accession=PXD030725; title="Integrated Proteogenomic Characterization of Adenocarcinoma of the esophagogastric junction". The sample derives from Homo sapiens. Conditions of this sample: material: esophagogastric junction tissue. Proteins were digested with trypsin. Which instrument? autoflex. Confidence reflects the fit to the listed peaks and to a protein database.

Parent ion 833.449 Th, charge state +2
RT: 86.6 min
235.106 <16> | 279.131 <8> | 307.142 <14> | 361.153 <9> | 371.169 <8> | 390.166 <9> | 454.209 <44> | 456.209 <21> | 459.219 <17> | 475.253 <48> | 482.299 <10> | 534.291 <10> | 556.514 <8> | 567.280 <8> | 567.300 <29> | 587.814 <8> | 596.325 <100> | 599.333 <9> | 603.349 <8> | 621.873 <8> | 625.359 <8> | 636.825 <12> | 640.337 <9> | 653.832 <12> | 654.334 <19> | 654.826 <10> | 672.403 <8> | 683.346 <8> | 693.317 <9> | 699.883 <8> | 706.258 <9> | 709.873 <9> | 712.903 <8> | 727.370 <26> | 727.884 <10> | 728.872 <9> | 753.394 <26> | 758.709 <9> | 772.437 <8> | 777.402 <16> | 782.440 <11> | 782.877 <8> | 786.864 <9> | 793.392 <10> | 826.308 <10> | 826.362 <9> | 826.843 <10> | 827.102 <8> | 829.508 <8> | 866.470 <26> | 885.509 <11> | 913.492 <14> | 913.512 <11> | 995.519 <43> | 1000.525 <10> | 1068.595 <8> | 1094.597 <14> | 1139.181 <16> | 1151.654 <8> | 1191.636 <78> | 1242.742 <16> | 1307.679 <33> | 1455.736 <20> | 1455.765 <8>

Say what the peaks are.
307.142: y2, 454.209: y3, 567.300: y4, 753.394: y6, 866.470: y7, 995.519: y8, 1094.597: y9, 1191.636: y10, 596.325: y10^2, 653.832: y11^2, 727.370: y12^2, 475.253: b4, 913.512: b8, 1000.525: b9, 587.814: y10-17^2, 885.509: a8, 459.219: internal VFDP, 654.334: y11^2 isotope

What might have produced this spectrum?
LVFDPVELSVLFC(cam)K, probability 99%